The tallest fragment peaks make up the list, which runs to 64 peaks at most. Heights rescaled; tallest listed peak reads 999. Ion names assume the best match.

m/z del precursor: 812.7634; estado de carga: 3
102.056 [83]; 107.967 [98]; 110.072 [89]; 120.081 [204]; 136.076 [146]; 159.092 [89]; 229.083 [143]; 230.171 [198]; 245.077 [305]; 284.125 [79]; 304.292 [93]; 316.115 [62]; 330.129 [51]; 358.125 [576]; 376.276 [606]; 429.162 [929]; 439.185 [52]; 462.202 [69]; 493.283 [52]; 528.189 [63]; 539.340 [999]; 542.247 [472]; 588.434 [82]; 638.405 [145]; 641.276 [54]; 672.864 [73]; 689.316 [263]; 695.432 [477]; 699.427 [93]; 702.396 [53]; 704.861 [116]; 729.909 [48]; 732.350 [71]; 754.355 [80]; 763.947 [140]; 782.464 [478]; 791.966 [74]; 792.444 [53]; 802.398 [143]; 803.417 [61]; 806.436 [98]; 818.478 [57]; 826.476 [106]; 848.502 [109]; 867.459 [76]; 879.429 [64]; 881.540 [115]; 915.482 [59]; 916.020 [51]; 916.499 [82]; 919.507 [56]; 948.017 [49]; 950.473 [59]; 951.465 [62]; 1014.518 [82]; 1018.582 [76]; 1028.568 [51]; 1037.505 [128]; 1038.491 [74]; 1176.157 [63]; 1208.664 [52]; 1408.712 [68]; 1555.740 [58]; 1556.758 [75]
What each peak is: 102.056 [imm E], 110.072 [imm H], 120.081 [imm F], 136.076 [imm Y], 229.083 [b2], 230.171 [cleaved tag], 245.077 [internal DE], 316.115 [internal DEA], 330.129 [a3], 358.125 [b3], 376.276 [y1], 429.162 [b4], 528.189 [internal HNEM[+15.9949]], 539.340 [y2], 542.247 [b5], 638.405 [y3], 689.316 [b6], 695.432 [y4], 704.861 [b12^2], 782.464 [y5], 802.398 [b7], 881.540 [y6], 915.482 [b8], 916.020 [y14-CH4SO^2], 948.017 [y14^2], 1028.568 [b9], 1408.712 [b12], 1555.740 [b13]
Proposed peptides:
1. [+42.0106]-ADEALFLLLHNEM[+15.9949]VSGVYK[+229.1629] (confidence 0.99)
Precursor mass error: +3.0 ppm
Explained intensity: 72%
Cleavages seen: 15 of 18
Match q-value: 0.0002
Source protein: Trafficking protein particle complex subunit 6B (Trappc6b, D3ZES2)
Protein's organism: Rattus norvegicus
Measured neutral mass: 2435.268 Da
Order not shown by the fragments: A1-D2, H10-E12

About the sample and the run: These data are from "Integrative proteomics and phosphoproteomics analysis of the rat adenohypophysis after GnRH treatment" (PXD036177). The origin of the sample is Rattus norvegicus. The peptides result from digestion with trypsin. Fragmentation by HCD; spectra measured on Q Exactive HF.